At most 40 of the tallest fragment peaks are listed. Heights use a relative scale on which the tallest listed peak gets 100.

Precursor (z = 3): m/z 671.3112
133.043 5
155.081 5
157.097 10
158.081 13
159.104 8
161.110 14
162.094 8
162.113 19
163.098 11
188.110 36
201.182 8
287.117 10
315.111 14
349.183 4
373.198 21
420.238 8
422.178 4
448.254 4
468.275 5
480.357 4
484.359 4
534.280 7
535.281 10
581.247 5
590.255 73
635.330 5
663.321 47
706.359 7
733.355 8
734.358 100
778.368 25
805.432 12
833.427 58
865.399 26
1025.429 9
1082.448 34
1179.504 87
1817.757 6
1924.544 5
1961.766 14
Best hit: (itraq8)-DGGEAVPGC(cam)SGGESVSSR
Match confidence: 0.99
Modified residues: an iTRAQ 8-plex tag on the N-terminus and carbamidomethylation on C9 | Formula: C72[13C]7H130N25[15N]O33S | Precursor mass error: -5.1 ppm | Matched intensity: 72% | Cleavages seen: 12 of 17 | Precursor neutral mass: 2010.912 Da | Residues the ladder does not order: G11-E13, S16-R18
Annotated peaks:
mz,ion
734.36,b5
1179.50,y12
590.26,y12(2+)
833.43,b6
663.32,b4
1082.45,y11
865.40,y9
778.37,y8
315.11,internal-PGC(cam)
805.43,a6
535.28,y5
1025.43,y10
420.24,b1
706.36,a5
534.28,b3
155.08,internal-PG
581.25,y12-18(2+)
133.04,immonium C(cam)
635.33,a4
448.25,y4
349.18,y3

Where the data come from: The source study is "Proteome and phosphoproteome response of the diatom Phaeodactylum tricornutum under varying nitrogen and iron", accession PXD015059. The sample derives from Phaeodactylum tricornutum. Conditions of this sample: material: cells; fraction: fraction 4. The instrument was LTQ Orbitrap Velos.